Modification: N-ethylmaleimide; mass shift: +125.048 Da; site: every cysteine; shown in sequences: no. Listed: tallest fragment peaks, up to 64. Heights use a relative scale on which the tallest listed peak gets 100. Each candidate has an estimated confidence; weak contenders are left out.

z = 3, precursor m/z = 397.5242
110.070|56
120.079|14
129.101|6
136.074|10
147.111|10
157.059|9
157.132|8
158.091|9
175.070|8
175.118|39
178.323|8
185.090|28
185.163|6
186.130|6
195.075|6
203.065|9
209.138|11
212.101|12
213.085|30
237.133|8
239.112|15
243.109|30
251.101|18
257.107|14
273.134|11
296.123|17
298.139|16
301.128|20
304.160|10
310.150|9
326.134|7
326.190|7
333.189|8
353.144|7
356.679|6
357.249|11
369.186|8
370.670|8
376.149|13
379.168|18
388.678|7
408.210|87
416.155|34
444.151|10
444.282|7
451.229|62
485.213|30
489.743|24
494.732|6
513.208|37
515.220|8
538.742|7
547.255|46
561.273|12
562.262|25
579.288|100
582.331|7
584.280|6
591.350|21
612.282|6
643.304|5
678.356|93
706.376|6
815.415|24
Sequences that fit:
  PDYHVQFER (prob. 99%)
PTMs: none; Chemical formula: C54H75N15O16; Share of listed intensity explained: 73%; Neutral mass: 1189.551 Da; Termini: one end was not made by the enzyme
Ion assignments:
ion	m/z
H immonium	110.070
F immonium	120.079
Y immonium	136.074
y1-NH3	158.091
y1	175.118
a2	185.090
b2-H2O	195.075
int. HV-CO	209.138
b2	213.085
int. HV	237.133
b4 2+	257.107
int. YH-CO	273.134
int. YH	301.128
y2	304.160
b6 2+	370.670
b3	376.149
y6 2+	408.210
int. DYH	416.155
y3	451.229
a4	485.213
y7 2+	489.743
b4	513.208
int. DYHV	515.220
y8-NH3 2+	538.742
y8 2+	547.255
y4-H2O	561.273
y4-NH3	562.262
y4	579.288
a5	584.280
b5	612.282
y5	678.356
y6	815.415

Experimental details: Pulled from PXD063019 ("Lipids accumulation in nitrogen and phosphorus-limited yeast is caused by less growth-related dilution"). The study's record names Yarrowia lipolytica and Rhodotorula toruloides. Experimental condition: strain: IFO0880; material: cells; method: label-free data-dependent acquisition, Orbitrap Fusion Lumos. The peptides result from digestion with trypsin. Which fragmentation method? HCD.